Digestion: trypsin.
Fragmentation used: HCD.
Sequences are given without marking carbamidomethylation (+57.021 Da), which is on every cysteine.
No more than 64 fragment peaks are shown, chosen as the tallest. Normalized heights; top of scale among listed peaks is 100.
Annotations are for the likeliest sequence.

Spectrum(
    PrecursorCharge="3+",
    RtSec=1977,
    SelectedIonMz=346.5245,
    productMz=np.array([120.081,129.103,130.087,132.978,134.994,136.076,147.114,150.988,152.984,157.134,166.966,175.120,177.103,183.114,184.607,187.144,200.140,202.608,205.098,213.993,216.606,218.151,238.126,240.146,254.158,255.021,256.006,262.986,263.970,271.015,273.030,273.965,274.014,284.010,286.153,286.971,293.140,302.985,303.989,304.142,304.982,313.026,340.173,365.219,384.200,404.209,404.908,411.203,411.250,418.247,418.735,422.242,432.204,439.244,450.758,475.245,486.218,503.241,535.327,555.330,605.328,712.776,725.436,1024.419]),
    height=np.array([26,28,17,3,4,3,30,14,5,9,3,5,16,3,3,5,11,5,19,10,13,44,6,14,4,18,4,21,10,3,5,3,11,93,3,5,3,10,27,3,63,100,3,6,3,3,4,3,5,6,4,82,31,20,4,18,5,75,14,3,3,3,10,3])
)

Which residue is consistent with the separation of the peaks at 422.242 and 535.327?
Gap: 113.085 | Match: leucine or isoleucine (L/I) | Residue mass: 113.084

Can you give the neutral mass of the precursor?
Applying (m/z − 1.00728) × 3 yields 1036.552 Da.

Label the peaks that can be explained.
422.24 y4 | 503.24 b4 | 218.15 y2 | 432.20 b3 | 147.11 y1 | 129.10 y1-H2O | 120.08 Imm-F | 439.24 b4-CH4SO | 475.25 a4 | 130.09 y1-NH3 | 240.15 b2-CH4SO | 535.33 y5 | 216.61 b3^2+ | 200.14 y2-H2O | 365.22 y3 | 486.22 b4-NH3 | 404.21 a3 | 304.14 b2 | 183.11 y3^2+

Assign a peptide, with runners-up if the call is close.
M(ox)RQALGFAK
Estimated probability: 0.99

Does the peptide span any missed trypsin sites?
1 altogether: after R2.

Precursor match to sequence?
The calculated m/z comes out at 346.5235, for an error of +2.8 ppm.

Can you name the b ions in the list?
b2, b3 and b4.